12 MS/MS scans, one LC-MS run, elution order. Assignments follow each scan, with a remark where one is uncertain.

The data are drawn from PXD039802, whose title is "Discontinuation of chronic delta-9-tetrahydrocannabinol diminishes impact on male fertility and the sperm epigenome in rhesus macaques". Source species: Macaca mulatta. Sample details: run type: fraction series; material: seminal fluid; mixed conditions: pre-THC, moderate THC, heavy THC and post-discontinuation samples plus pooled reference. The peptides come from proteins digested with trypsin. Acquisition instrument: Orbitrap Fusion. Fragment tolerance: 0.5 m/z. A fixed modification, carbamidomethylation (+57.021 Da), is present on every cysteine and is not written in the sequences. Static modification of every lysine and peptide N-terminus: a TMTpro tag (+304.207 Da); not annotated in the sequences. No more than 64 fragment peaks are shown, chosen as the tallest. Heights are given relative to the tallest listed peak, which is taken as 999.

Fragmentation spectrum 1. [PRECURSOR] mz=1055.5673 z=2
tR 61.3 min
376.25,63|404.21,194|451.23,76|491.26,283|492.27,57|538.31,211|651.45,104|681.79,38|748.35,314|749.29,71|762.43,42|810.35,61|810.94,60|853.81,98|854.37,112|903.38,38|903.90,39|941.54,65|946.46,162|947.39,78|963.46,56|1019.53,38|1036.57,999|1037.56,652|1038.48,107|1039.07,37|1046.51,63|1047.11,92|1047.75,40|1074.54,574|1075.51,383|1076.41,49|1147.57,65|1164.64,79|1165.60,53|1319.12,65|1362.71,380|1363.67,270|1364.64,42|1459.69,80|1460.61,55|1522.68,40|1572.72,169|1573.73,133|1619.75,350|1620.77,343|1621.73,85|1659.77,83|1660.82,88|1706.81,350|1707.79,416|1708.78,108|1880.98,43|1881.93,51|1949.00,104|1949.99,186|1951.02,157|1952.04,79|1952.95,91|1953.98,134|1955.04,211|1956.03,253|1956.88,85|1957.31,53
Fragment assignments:
- y1+, 451.23
- a2+, 491.26
- y2+, 538.31
- y3+, 651.45
- precursor-H2O++, 1046.51
- b11+, 1459.69
- b11+ M+1, 1460.61
- b12+, 1572.72
- b12+ M+1, 1573.73
- b13+, 1659.77
- b13+ M+1, 1660.82
Best match: TLGHSM[Oxidation]SHSSNISK
Confidence: long shot

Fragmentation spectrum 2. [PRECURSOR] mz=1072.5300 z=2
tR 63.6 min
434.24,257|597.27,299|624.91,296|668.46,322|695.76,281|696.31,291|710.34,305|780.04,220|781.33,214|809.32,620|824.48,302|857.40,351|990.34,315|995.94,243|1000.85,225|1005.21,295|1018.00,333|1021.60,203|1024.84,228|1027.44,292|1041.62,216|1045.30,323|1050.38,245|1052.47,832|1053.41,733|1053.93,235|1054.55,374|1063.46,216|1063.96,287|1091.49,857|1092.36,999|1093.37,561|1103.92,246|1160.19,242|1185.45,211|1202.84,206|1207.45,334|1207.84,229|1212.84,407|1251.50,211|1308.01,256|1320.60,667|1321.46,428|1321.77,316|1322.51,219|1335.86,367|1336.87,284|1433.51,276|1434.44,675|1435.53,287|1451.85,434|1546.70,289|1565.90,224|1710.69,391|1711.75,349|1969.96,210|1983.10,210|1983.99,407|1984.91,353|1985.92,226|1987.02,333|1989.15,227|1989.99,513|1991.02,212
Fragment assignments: no assignments
Best match: unassigned

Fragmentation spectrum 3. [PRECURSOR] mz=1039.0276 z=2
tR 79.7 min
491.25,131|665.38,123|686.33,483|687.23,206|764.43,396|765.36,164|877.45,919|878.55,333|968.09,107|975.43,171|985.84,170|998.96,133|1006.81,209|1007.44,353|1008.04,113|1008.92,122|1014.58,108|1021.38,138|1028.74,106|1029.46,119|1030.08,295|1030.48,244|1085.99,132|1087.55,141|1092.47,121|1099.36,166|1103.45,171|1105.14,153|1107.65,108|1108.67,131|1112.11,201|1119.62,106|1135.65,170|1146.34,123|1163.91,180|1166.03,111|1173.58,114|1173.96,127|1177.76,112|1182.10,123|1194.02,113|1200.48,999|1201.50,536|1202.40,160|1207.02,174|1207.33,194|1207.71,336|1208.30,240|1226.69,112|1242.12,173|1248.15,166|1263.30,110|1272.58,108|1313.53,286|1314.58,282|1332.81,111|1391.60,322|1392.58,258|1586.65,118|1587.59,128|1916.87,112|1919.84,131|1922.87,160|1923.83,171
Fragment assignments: no assignments
Best match: unidentified

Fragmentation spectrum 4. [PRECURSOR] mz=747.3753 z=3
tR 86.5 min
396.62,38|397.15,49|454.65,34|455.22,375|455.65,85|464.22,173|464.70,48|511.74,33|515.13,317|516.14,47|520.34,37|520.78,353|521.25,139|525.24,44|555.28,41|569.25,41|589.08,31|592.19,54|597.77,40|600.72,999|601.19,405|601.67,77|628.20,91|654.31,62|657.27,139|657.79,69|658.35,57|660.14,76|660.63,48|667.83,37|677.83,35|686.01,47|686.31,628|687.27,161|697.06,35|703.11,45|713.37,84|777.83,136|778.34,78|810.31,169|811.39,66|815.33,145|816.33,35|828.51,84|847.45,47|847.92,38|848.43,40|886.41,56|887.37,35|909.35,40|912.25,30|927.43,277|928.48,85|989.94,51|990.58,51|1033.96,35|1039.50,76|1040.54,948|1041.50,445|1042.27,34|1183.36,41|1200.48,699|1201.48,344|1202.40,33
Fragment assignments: no assignments
Best match: no peptide assigned

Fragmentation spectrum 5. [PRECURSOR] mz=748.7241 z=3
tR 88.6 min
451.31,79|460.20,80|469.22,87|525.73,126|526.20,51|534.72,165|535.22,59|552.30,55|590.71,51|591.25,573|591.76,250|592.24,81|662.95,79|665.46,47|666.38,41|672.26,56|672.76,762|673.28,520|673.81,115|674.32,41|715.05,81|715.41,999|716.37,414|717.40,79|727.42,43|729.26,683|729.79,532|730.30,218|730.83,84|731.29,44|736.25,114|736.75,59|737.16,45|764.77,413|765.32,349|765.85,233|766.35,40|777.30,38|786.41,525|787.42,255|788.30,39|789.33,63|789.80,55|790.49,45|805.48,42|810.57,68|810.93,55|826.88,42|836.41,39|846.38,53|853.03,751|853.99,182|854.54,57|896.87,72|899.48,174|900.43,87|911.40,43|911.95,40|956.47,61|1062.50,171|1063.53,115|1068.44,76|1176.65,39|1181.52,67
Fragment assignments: no assignments
Best match: no reliable match

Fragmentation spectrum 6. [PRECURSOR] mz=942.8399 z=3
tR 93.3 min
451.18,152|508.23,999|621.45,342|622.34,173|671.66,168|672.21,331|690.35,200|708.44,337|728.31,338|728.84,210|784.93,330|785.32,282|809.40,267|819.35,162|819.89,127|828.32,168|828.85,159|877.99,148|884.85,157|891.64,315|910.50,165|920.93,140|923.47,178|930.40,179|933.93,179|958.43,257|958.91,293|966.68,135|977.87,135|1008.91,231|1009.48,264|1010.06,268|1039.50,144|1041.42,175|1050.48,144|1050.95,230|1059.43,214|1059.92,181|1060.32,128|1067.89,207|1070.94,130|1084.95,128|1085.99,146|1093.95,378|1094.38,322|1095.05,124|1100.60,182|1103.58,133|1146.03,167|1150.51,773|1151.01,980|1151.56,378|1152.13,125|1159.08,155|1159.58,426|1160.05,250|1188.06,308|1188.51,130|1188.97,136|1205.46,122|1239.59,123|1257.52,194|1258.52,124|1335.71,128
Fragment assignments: no assignments
Best match: unidentified

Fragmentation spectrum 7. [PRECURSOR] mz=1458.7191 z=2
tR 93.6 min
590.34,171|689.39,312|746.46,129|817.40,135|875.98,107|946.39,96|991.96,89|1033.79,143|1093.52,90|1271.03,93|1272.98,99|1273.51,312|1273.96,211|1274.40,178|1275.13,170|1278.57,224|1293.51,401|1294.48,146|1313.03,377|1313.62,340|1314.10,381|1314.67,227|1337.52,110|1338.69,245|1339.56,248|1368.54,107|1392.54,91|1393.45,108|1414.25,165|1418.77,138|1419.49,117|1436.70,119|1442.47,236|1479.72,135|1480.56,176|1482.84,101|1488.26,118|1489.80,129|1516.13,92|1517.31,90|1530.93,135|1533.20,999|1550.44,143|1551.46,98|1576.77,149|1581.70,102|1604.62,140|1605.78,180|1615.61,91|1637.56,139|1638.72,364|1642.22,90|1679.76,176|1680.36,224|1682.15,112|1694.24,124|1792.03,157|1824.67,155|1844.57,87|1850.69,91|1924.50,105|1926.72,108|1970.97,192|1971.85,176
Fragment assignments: no assignments
Best match: unidentified

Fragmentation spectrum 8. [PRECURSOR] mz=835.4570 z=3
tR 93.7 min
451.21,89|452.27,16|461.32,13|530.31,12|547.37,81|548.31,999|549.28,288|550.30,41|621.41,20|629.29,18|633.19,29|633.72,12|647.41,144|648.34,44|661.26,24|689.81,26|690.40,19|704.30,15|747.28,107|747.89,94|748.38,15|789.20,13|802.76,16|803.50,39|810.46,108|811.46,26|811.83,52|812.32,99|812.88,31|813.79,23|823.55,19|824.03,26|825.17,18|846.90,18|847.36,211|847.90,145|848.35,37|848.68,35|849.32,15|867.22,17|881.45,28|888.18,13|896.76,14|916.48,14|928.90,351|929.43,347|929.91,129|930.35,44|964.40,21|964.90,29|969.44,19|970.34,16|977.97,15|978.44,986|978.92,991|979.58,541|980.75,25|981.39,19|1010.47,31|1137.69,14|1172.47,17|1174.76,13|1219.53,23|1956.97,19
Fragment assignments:
- y1+, 451.21
- y1+ M+1, 452.27
- y2+, 548.31
- y2+ M+1, 549.28
- b8++, 633.19
- y3+, 647.41
- y3+ M+1, 648.34
- b9++, 689.81
- b10++, 747.28
- y4+, 810.46
- y4+ M+1, 811.46
- b11++, 812.32
- b12++, 847.90
- y5+, 881.45
- b13++, 928.90
- y14-H2O++, 964.40
- b14++, 978.92
- y6+, 1010.47
Best match: RPCFSALELDEAYVPK picked at isotope +1
Confidence: very likely
Modifications: only the fixed ones

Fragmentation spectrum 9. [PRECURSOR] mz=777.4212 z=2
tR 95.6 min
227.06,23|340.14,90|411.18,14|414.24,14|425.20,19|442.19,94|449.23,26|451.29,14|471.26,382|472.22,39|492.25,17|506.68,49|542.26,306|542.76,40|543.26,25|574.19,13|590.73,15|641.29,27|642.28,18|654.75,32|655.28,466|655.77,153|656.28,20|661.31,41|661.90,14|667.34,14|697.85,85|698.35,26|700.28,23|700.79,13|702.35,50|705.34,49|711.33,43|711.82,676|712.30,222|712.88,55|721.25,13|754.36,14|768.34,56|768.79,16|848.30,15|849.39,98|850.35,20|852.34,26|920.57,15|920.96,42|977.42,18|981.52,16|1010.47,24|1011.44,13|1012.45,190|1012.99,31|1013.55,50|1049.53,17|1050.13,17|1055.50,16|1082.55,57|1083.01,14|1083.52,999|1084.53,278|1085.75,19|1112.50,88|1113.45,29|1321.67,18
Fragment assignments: no assignments
Best match: no peptide assigned

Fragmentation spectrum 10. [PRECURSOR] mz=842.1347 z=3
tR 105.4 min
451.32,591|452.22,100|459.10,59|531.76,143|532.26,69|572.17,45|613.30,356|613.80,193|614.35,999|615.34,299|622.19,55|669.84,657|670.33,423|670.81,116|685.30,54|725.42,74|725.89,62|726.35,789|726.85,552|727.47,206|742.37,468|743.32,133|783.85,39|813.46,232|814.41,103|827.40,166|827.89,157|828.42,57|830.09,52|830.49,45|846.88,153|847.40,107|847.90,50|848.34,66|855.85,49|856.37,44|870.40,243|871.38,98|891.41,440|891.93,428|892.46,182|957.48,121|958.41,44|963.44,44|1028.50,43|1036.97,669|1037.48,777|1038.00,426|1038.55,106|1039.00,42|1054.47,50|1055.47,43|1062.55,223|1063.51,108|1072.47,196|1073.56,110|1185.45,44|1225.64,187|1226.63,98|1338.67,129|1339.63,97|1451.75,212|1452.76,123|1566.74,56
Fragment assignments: no assignments
Best match: unknown

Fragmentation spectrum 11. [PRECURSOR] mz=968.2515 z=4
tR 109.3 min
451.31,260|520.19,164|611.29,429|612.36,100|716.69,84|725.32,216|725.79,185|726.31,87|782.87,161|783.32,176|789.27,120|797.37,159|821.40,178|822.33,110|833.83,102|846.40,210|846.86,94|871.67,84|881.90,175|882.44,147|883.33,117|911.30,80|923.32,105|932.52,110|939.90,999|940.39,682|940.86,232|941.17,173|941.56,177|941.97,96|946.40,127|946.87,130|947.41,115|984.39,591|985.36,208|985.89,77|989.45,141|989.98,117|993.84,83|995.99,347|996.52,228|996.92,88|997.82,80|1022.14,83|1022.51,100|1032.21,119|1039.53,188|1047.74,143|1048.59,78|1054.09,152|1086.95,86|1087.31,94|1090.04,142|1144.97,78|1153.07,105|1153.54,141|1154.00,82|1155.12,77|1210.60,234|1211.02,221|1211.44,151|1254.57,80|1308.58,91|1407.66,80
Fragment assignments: no assignments
Best match: unidentified

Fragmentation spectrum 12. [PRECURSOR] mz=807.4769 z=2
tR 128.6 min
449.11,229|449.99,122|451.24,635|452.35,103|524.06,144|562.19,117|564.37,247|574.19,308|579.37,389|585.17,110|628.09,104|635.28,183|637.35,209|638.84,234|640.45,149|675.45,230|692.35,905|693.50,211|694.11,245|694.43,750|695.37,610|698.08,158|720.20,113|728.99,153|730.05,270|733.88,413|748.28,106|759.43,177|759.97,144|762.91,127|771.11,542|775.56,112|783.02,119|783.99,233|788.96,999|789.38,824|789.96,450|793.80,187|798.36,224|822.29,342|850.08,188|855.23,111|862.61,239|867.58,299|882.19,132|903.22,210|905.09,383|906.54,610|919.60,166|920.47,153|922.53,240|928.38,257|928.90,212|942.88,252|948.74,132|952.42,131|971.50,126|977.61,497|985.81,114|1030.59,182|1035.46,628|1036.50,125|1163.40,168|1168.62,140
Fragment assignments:
- y1+, 451.24
- y1+ M+1, 452.35
- y3+, 579.37
- b3+, 637.35
- y4+, 694.43
- precursor-H2O++, 798.36
- y6+, 906.54
- y7+, 977.61
- y8-H2O+, 1030.59
- b7+, 1035.46
- b7+ M+1, 1036.50
Best match: NFAAVLDGAK
Confidence: long shot
Also possible: SGPNVYIQK (long shot)